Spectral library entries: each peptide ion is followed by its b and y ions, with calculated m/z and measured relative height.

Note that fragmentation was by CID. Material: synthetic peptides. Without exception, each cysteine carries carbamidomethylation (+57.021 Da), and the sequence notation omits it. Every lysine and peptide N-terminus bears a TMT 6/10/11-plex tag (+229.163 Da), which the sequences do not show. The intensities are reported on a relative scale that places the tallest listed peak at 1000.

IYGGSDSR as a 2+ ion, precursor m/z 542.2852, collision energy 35
175.119[20] y1
262.151[670] y2
343.254[60] b1
371.162[60] y7^2+
377.178[50] y3
464.210[80] y4
506.318[60] b2
521.231[90] y5
578.253[30] y6
620.361[10] b4
707.393[10] b5
741.316[60] y7
822.419[1000] b6
909.452[20] b7

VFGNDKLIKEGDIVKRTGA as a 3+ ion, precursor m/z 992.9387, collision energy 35
329.239[80] b1
404.225[20] y4
476.307[20] b2
487.321[360] y7^2+
533.328[20] b3
544.835[40] y8^2+
560.332[40] b6^2+
573.346[120] y9^2+
616.874[60] b7^2+
647.371[60] b4
673.416[80] b8^2+
761.483[140] y5
762.398[420] b5
816.496[200] y11^2+
852.045[160] b9^2+
860.552[140] y6
873.038[100] y12^2+
916.566[440] b10^2+
929.580[360] y13^2+
945.077[680] b11^2+
973.636[520] y7
1002.590[300] b12^2+
1059.132[60] b13^2+
1088.662[40] y8
1108.667[1000] b14^2+
1119.656[60] b6
1145.684[180] y9
1165.722[80] y15^2+
1222.744[40] y16^2+
1232.740[60] b7
1251.255[120] y17^2+
1274.727[40] y10
1287.295[80] b15^2+
1324.789[440] y18^2+
1345.824[60] b8
1365.346[40] b16^2+
1415.870[20] b17^2+
1631.984[40] y11
1832.125[60] b10

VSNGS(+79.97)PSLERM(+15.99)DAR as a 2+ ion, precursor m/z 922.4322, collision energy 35
329.239[80] b1
361.183[10] y3
416.271[60] b2
508.218[50] y4
530.314[100] b3
545.769[10] y9^2+
587.335[40] b4
629.268[50] y10^2+
657.779[330] y11^2+
664.320[270] y5
668.827[30] b10^2+
714.800[70] y12^2+
742.344[50] b11^2+
754.333[90] b5
758.317[130] y13^2+
793.362[130] y6
799.858[50] b12^2+
835.376[130] b13^2+
851.386[220] b6
906.446[180] y7
993.478[10] y8
1051.502[30] b8
1090.531[1000] y9
1180.545[240] b9
1257.529[20] y10
1314.551[40] y11
1336.646[30] b10
1428.594[70] y12
1483.681[60] b11
1515.626[120] y13
1598.708[730] b12
1669.745[50] b13